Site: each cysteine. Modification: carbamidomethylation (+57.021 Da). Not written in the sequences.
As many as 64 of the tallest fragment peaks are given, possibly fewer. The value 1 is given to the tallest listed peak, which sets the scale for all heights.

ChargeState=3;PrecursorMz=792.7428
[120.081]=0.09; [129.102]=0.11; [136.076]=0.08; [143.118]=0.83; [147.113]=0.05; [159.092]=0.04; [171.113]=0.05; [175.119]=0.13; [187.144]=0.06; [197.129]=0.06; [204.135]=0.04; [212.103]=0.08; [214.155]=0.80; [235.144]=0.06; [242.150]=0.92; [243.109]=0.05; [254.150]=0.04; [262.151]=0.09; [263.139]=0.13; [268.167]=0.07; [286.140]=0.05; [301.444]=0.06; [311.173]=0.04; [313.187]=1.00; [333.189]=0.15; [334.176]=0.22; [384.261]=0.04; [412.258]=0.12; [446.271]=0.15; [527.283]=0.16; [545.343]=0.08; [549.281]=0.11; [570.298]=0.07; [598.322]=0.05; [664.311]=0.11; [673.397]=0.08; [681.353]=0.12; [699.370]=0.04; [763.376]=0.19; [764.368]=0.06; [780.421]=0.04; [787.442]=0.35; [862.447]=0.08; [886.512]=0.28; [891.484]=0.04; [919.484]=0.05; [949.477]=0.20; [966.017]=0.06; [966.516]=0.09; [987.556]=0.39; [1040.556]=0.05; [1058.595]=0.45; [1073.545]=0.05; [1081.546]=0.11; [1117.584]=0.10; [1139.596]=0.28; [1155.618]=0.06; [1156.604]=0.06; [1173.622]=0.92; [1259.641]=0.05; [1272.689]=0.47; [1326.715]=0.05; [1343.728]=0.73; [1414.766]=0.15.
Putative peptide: unassigned

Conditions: Material from Equus caballus was analysed. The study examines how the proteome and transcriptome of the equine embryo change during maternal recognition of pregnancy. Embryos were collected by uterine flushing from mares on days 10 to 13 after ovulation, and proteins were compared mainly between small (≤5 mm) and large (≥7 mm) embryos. Recorded for this sample: material: embryo (conceptus). The proteins had been digested by trypsin. Instrument: Q Exactive HF; fragmentation: HCD.